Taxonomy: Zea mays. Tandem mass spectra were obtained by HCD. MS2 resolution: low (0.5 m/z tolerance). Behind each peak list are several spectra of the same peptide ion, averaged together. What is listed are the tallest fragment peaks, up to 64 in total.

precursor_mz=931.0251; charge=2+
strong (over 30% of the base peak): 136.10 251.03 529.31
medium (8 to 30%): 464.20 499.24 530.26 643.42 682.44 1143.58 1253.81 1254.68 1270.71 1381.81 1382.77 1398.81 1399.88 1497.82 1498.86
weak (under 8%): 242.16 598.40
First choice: SYIVQQEGNSLLGLLVK
Match probability: 90%
Modified residues: none
Matched intensity: 69%
Bonds covered: 5 of 16
Ion assignments: b2 251.03, y5 529.31, imm. Y 136.10, y12 1270.71, y13-NH3 1381.81, y13 1398.81, y5 isotope 530.26, y13-NH3 isotope 1382.77, y13 isotope 1399.88, y14 1497.82